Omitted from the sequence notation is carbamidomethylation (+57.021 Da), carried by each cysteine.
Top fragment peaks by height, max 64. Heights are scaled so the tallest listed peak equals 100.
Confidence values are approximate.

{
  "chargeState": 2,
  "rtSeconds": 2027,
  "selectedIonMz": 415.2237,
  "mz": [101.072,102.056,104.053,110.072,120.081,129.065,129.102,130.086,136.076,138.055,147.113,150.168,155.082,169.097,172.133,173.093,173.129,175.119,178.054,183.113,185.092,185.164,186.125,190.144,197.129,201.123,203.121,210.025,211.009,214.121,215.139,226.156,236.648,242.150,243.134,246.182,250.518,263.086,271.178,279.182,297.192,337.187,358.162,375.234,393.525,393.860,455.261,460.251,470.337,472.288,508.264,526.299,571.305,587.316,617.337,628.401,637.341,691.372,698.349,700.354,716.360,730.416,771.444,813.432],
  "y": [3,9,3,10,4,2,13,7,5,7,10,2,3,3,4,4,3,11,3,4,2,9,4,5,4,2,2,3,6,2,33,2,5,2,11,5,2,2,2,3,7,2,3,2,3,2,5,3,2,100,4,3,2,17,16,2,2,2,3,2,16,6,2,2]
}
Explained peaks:
y4	472.288
a2	215.139
y5	587.316
y6	716.360
b2	243.134
y1	175.119
Imm-E	102.056
y4-NH3	455.261
y4²⁺	236.648
SL-H2O internal	183.113
b3	358.162
y6-H2O	698.349
SL-CO internal	173.129
SL internal	201.123
PS internal	185.092
y3	375.234
y2-NH3	271.178
First choice: LEDPSLR, high
PTMs: none
Chemical formula: C35H60N10O13
Theoretical neutral mass: 828.4341 Da
Intensity explained: 54%
Cleavages seen: 5 of 6
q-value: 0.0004
Observed mass: 828.433 Da

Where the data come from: The peptides come from proteins digested with trypsin. Spectra were acquired by HCD fragmentation; the instrument was Q Exactive.